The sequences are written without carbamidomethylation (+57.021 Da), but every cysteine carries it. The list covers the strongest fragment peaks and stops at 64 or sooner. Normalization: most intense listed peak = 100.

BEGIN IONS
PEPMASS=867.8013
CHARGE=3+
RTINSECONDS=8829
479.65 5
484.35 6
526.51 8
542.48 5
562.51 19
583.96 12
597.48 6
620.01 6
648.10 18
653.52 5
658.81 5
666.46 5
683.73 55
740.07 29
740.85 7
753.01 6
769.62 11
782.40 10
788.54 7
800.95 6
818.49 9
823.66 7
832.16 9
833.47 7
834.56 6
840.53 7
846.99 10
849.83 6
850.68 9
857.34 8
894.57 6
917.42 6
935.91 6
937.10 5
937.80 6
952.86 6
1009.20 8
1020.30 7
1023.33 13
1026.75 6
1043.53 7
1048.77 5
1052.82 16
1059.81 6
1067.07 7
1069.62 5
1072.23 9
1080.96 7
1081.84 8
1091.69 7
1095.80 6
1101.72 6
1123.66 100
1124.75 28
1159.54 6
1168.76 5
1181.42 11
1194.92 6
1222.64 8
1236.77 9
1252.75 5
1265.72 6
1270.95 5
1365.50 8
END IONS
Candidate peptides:
* NVEQAGAVALVLEAIPNDLAEEISK(+8) | high
Error: +1.2 ppm
Intensity explained: 50%
Bond coverage: 10 of 24
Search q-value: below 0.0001
Source protein: 3-methyl-2-oxobutanoate hydroxymethyltransferase (panB, A6QK86)
Protein's organism: Staphylococcus aureus
Measured neutral mass: 2600.382 Da
Assignments: y(4) at 484.35; b(5) at 542.48; y(10) 2+ at 562.51; b(13) 2+ at 648.10; y(6)-H2O at 666.46; b(14) 2+ at 683.73; b(15) 2+ at 740.07; b(8) at 769.62; b(16) 2+ at 788.54; b(9) at 840.53; y(9) at 1026.75; b(11) at 1052.82; b(21) 2+ at 1059.81; y(10) at 1123.66; y(10) isotope at 1124.75; y(23) 2+ at 1194.92; y(11) at 1236.77

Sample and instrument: This one is from Staphylococcus aureus subsp. aureus str. Newman. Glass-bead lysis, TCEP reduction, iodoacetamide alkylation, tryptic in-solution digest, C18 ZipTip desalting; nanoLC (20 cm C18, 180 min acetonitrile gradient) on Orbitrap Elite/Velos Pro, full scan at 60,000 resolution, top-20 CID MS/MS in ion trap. The proteins had been digested by trypsin. Peptides were fragmented with CID. The fragment scans are low resolution (about ±0.5 m/z).